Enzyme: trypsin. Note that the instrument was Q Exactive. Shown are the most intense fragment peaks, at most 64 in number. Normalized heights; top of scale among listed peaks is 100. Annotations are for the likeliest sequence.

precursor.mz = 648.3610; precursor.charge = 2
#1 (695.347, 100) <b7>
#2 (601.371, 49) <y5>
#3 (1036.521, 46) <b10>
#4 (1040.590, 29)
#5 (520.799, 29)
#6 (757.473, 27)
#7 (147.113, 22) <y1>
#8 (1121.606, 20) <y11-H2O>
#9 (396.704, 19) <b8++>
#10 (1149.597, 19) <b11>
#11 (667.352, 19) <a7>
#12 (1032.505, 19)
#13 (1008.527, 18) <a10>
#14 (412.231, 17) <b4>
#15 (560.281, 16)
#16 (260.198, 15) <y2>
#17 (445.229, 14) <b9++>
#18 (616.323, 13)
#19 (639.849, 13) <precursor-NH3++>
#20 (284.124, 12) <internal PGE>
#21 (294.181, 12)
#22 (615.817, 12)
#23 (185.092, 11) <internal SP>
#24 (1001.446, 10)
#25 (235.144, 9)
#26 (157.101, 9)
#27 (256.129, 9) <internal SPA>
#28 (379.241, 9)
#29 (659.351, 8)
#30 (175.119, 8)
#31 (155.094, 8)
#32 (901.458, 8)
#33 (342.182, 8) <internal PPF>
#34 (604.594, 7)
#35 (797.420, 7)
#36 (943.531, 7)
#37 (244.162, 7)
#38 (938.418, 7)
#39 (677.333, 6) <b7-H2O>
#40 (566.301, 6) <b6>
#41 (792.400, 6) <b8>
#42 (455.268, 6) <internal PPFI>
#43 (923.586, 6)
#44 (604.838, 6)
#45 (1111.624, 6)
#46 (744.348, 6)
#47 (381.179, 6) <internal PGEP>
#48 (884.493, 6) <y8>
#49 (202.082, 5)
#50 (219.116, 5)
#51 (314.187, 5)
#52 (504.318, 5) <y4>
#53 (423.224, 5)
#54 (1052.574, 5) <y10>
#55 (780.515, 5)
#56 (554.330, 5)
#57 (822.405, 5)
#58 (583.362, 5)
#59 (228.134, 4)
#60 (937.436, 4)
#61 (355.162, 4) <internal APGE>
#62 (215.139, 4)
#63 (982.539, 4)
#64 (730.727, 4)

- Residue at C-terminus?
  Lysine, i.e. K.

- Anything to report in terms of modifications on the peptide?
  No modifications to list.

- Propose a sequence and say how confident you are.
  RSPAPGEPPFIK
Est. probability: 99%